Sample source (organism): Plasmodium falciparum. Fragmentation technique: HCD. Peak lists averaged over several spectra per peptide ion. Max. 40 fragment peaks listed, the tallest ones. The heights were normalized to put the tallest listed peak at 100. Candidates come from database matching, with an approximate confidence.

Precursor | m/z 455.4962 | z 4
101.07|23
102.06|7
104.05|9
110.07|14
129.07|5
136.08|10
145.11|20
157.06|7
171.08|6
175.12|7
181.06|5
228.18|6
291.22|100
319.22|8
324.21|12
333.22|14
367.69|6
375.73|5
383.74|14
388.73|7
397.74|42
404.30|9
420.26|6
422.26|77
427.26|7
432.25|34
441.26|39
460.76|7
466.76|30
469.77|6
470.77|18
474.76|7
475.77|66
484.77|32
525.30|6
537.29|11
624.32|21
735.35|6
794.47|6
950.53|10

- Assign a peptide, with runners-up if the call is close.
  [iTRAQ4plex]-K[iTRAQ4plex]FTESSVQSDMK[iTRAQ4plex]
Probability: 99%

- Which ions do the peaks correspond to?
  291.22 -> y1, 422.26 -> y2, 537.29 -> y3, 624.32 -> y4, 333.22 -> b3^2+, 794.47 -> b4, 397.74 -> b4^2+, 441.26 -> b5^2+, 484.77 -> b6^2+, 735.35 -> y5-NH3, 367.69 -> y5-H2O^2+, 324.21 -> b3-H2O^2+, 388.73 -> b4-H2O^2+, 432.25 -> b5-H2O^2+, 950.53 -> b6-H2O, 475.77 -> b6-H2O^2+, 525.30 -> b7-H2O^2+, 101.07 -> immonium Q, 102.06 -> immonium E, 104.05 -> immonium M, 145.11 -> intact tag

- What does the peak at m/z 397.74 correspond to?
  Peak m/z 397.74 -> b4^2+: the first 4 residues (KFTE), charge 2+.